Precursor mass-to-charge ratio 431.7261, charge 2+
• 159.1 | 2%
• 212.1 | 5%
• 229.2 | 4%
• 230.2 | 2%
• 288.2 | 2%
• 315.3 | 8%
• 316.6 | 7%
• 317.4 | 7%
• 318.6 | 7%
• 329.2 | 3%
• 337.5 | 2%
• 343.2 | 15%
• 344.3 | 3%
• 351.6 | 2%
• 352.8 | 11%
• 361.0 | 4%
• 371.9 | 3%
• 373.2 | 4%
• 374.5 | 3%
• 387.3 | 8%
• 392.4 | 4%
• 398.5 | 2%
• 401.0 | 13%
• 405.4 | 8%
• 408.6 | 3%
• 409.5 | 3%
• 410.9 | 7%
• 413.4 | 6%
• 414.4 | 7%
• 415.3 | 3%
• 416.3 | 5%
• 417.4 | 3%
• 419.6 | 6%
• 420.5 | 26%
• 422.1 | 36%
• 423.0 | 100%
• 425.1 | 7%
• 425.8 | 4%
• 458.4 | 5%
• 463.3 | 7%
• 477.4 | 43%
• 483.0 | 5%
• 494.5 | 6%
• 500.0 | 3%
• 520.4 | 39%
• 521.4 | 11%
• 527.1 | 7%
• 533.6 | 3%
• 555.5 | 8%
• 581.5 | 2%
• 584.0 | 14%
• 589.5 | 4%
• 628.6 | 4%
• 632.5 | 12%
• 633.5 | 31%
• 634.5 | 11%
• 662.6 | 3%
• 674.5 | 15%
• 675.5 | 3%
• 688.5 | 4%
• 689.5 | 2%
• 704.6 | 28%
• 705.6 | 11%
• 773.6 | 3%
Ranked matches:
#1 GTAIDMVR [0.99]
Mods: none; Molecular formula: C35H63N11O12S; Precursor mass error: -0.2 ppm; Explained intensity: 46%; Bond coverage: 6 of 7; Source protein: Chalcone isomerase domain-containing protein (SELMODRAFT_428339, D8T2I6); Taxon: Selaginella moellendorffii; Observed mass: 861.438 Da
Assigned peaks:
- y3 +MVR, 405.4
- y4 +D, 520.4
- y5 +I, 633.5
- y6 +A, 704.6
- y6++, 352.8
- b2 +GT, 159.1
- b4 +AI, 343.2
- b5 +D, 458.4
- b6 +M, 589.5
- b7 +V, 688.5
- y3-H2O, 387.3
- b3-H2O, 212.1
- precursor-H2O++, 423.0
- y4 isotope, 521.4
- y5 isotope, 634.5
- y6 isotope, 705.6

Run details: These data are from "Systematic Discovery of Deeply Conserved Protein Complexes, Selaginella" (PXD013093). In terms of species, the sample is from Selaginella moellendorffii. The sample: run type: fraction series; material: green tissue; extract: native protein extract, size exclusion chromatography; fraction: SEC fraction 30. The proteins were cleaved with trypsin. Instrument: Orbitrap Fusion Lumos. Low-resolution MS/MS; allow 0.5 m/z on fragment masses.